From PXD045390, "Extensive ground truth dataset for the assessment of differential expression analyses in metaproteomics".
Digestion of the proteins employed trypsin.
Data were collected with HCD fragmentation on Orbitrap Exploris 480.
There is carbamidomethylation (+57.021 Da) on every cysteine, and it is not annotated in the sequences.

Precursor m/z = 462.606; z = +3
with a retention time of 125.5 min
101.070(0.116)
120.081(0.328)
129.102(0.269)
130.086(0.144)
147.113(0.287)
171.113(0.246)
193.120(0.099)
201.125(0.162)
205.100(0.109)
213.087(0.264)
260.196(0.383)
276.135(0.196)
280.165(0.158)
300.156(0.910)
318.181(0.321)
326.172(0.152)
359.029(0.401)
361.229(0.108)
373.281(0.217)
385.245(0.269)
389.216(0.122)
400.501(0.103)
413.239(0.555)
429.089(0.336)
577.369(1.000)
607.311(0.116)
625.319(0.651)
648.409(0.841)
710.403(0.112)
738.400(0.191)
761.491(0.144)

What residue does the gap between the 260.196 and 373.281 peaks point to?
Here the gap is 113.085, a match for leucine or isoleucine (L/I) with its residue mass of 113.084.

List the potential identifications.
LGELPDLAGFLLK
Reliability: firm, 99%
Alternatives: -

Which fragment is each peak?
- y1+, 147.113
- y2+, 260.196
- y3+, 373.281
- y5+, 577.369
- y6+, 648.409
- y7+, 761.491
- b2+, 171.113
- b3+, 300.156
- b4+, 413.239
- b6+, 625.319
- b7+, 738.400
- y1-H2O+, 129.102
- y1-NH3+, 130.086
- b6-H2O+, 607.311
- a4+, 385.245
- a7+, 710.403
- internal-PD, 213.087
- internal-AGF, 276.135
- internal-GFL, 318.181
- internal-LPD, 326.172
- internal-LAGF, 389.216
- immonium F, 120.081

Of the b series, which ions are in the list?
b2, b3, b4, b6 and b7.